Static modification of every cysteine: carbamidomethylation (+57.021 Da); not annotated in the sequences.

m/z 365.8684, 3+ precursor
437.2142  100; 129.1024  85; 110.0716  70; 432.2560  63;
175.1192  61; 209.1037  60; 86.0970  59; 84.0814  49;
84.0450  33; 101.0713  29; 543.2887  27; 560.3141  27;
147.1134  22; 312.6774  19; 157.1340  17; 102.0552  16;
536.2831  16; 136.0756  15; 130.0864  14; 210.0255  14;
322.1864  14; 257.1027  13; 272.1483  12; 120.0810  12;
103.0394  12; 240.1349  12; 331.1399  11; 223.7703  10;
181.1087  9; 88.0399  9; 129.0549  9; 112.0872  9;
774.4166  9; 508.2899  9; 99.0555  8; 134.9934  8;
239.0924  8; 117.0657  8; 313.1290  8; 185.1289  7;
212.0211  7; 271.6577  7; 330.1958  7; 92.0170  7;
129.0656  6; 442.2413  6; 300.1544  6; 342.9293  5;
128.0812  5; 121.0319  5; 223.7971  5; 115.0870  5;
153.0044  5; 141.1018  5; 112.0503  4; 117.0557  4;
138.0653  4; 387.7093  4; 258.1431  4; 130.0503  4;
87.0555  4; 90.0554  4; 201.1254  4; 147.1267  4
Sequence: HALDVQKER
ID confidence: 99%
Other candidates: none
Chemical formula: C46H78N16O15
Calculated monoisotopic mass: 1094.5833 Da
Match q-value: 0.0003
From protein: Mannan polymerase complexes subunit MNN9 (MNN9, P39107)
Position in protein: 201-209
Organism: Saccharomyces cerevisiae
Residues whose order the peaks leave open: H1-A2, K7-E8
Annotation:
- y1, 175.1192
- y3, 432.2560
- y4, 560.3141
- y5++, 330.1958
- y6, 774.4166
- y6++, 387.7093
- b2, 209.1037
- b3, 322.1864
- b4, 437.2142
- b5, 536.2831
- y4-NH3, 543.2887
- y4-H2O++, 271.6577
- y4-NH3++, 272.1483
- a2, 181.1087
- a5, 508.2899
- int AL-CO, 157.1340
- int AL, 185.1289
- int KE-H2O, 240.1349
- int KE, 258.1431
- int ALD, 300.1544
- imm(E-H2O), 84.0450
- imm(K-NH3), 84.0814
- imm(L/I), 86.0970
- imm(D), 88.0399
- imm(Q), 101.0713
- imm(E), 102.0552
- imm(H), 110.0716
- imm(R-NH3), 112.0872

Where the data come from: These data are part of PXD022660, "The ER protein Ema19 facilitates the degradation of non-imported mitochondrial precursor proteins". Species in the dataset: Chlamydomonas reinhardtii and Saccharomyces cerevisiae. Sample conditions: material: cell lysate; medium: full medium with 2% glucose; extract: GFP-Trap co-immunoprecipitation, on-bead tryptic digest. Digestion enzyme: trypsin. Data were collected on Q Exactive HF. The software merged each recognised isotope cluster into one peak at charge 1.